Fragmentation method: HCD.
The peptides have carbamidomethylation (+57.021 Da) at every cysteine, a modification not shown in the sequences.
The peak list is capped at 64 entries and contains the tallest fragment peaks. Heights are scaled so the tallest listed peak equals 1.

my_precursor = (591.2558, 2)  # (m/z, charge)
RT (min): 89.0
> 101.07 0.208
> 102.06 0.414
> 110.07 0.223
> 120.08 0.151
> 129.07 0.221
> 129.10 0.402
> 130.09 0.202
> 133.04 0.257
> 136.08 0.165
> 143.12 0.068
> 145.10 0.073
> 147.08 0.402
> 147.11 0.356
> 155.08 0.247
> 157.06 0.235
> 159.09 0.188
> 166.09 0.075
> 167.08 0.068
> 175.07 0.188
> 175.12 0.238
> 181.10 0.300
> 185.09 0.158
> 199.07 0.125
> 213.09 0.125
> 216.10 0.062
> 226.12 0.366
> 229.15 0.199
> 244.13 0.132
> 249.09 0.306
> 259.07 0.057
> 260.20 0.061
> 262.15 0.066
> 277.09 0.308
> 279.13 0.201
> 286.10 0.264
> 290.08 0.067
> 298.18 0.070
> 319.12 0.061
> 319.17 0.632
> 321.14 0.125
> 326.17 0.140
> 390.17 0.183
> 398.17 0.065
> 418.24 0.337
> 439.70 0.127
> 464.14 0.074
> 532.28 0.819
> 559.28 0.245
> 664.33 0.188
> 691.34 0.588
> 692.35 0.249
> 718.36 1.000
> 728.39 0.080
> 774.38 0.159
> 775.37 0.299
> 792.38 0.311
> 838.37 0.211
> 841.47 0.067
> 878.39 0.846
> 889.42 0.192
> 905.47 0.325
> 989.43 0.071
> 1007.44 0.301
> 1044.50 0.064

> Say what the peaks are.
175.12 → y1 +R
262.15 → y2 +S
319.17 → y3 +G
418.24 → y4 +V
532.28 → y5 +N
718.36 → y6 +W
878.39 → y7 +C
439.70 → y7^2+
1007.44 → y8 +E
175.07 → b2 +SS
464.14 → b4 +EC
989.43 → y8-18
157.06 → b2-18
286.10 → b3-18
147.08 → a2
226.12 → int VGS-18
244.13 → int VGS
102.06 → E immonium
133.04 → C(cam) immonium
159.09 → W immonium

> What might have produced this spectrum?
SSECWNVGSR (99%)

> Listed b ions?
b2 and b4.

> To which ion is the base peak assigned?
Identity of m/z 718.36: y6 - the last 6 residues (WNVGSR), charge 1+.

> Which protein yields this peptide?
Heparan sulfate 2-O-sulfotransferase 1 (HS2ST1, Q7LGA3), residues 225 to 234.